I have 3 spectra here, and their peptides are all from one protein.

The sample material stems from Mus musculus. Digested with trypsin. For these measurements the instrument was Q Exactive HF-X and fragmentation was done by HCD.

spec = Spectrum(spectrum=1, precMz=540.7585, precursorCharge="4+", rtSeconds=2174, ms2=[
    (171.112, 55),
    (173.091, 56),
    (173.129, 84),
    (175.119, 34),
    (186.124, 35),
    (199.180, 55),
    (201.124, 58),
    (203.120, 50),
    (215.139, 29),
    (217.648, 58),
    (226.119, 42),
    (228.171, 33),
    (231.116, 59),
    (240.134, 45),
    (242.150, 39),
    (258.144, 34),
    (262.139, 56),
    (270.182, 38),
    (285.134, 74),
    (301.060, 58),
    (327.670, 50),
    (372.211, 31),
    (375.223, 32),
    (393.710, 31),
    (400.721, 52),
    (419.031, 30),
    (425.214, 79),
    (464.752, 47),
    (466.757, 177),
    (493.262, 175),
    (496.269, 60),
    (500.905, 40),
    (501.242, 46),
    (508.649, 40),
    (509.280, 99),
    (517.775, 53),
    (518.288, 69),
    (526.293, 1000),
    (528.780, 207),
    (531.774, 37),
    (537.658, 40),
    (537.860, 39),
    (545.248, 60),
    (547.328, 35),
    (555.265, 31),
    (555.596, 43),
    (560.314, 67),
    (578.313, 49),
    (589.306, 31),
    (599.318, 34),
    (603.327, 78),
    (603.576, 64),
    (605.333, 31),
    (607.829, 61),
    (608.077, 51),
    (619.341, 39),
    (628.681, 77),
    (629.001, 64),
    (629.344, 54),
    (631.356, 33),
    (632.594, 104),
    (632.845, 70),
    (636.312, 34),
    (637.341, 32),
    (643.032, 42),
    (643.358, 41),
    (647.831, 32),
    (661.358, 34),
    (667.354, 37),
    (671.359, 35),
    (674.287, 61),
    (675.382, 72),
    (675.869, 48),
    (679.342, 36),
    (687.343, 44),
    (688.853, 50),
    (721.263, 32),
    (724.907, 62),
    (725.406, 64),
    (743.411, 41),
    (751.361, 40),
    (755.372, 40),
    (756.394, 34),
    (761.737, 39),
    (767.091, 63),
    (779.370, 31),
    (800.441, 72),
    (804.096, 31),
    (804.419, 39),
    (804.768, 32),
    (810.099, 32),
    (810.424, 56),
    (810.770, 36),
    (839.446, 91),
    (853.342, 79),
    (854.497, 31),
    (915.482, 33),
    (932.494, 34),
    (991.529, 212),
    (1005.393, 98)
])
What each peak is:
285.134 → b2
372.211 → y6++
400.721 → y7++
464.752 → y9++
493.262 → y10++
528.780 → y11++
545.248 → b4
578.313 → y12++
674.287 → b5
679.342 → y14++
725.406 → y6-H2O
743.411 → y6
800.441 → y7
1005.393 → b8
Assignment: HFPYEESDVAGGAGPQSQRK, 0.99
Another precursor seems to contribute: GLVMVKPGSIQPHQK/3 at m/z 540.31, with b2 171.112, b3 270.182, y4 509.280, y5 637.341, y9 991.529

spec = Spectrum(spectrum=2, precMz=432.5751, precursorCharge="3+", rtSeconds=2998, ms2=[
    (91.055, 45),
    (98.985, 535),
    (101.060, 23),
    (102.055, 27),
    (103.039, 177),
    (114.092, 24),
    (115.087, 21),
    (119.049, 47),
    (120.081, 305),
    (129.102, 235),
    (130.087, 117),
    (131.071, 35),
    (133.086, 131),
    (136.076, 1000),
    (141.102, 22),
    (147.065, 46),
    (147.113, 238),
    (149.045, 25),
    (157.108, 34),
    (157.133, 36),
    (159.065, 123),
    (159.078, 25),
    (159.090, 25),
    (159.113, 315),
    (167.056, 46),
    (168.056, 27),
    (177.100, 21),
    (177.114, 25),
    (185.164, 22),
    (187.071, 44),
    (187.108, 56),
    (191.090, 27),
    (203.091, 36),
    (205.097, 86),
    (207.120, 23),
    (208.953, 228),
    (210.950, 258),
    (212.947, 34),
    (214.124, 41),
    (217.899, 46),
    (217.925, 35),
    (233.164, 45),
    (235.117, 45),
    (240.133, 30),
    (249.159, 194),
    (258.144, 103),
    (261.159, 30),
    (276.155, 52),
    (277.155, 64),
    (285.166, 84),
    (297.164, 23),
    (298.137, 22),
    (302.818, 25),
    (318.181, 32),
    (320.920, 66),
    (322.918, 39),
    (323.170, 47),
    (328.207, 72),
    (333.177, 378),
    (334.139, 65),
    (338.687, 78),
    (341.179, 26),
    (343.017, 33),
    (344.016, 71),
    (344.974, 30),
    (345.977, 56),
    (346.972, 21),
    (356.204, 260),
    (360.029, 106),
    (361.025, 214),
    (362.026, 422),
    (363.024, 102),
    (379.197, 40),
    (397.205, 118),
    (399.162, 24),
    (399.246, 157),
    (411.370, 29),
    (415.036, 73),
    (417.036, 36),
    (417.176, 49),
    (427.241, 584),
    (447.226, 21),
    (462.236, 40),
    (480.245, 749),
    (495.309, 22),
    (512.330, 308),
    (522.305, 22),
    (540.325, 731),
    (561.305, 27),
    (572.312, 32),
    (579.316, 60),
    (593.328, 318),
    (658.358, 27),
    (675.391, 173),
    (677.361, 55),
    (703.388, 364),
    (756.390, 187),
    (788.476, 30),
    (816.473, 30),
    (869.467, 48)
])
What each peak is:
102.055 → Imm-E
120.081 → Imm-F
129.102 → y1-H2O
130.087 → y1-NH3
136.076 → Imm-Y
147.113 → y1
159.078 → internal GE-CO
177.100 → internal FG-CO
187.071 → internal GE
205.097 → internal FG
214.124 → b4++
233.164 → internal IF-CO
249.159 → internal LY-CO
258.144 → y2-H2O
261.159 → internal IF
276.155 → y2
277.155 → internal LY
285.166 → b2
318.181 → internal IFG
328.207 → a3
333.177 → y3
334.139 → internal FGE
356.204 → b3
399.246 → a4
427.241 → b4
447.226 → internal IFGE
462.236 → y4-H2O
480.245 → y4
512.330 → a5
540.325 → b5
561.305 → y10-H2O++
593.328 → y5
675.391 → a6
703.388 → b6
756.390 → y6
788.476 → a7
816.473 → b7
Assignment: RQAALYIFGEK, 0.99

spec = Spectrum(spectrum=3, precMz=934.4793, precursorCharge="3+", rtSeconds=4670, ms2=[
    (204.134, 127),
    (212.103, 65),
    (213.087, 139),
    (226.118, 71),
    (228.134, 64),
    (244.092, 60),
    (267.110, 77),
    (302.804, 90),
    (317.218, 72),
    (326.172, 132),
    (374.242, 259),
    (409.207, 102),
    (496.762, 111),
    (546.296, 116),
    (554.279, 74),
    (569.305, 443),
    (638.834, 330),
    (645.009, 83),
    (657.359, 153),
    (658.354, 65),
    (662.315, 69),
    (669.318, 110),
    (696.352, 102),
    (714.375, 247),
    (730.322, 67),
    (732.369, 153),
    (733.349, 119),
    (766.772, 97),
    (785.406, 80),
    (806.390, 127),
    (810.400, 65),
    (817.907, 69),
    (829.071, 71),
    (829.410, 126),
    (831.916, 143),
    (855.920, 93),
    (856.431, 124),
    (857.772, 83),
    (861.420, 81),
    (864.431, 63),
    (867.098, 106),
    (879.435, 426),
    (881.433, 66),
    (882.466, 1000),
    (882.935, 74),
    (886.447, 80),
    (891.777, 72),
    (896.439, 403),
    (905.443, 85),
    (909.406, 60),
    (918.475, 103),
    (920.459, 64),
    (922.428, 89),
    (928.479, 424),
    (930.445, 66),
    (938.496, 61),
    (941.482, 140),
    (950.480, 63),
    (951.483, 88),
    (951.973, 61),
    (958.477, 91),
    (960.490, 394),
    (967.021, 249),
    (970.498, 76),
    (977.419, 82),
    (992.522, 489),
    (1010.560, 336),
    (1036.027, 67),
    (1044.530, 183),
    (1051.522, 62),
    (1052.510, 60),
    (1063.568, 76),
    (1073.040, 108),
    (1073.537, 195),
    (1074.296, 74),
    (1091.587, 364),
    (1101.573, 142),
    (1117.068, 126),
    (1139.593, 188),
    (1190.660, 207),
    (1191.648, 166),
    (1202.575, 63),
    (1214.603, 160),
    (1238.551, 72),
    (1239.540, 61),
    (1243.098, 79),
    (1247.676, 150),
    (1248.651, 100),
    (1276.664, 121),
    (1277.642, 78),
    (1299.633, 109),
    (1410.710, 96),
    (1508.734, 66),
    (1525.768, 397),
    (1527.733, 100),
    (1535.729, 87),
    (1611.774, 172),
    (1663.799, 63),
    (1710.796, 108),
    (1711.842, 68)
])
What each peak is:
204.134 → y2
212.103 → internal GPG
226.118 → internal PAG
228.134 → internal GLG
244.092 → internal GEG
267.110 → internal HE
317.218 → y3
374.242 → y4
496.762 → b8++
546.296 → b9++
569.305 → b5
638.834 → y13++
657.359 → y7
696.352 → y14++
714.375 → y8
732.369 → b6
785.406 → y9
806.390 → y16++
831.916 → b14++
855.920 → y17++
861.420 → b7-H2O
879.435 → b7
882.466 → y10
896.439 → b15++
928.479 → prec-H2O+++
951.483 → b16-H2O++
951.973 → b16-NH3++
960.490 → b16++
992.522 → b8
1010.560 → y11
1036.027 → b18-NH3++
1044.530 → b18++
1073.040 → b19++
1073.537 → b19++ 13C
1091.587 → b9
1117.068 → y21++
1139.593 → y12
1190.660 → b10
1214.603 → b22++
1243.098 → b23++
1247.676 → b11
1276.664 → y13
1508.734 → b13-NH3
1525.768 → b13
1611.774 → y16
Assignment: (ac)-ARLADYFIVVGYDHEKPAGPGEGLGK, 0.99

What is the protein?
Myotubularin-related protein 13 (Sbf2, E9PXF8).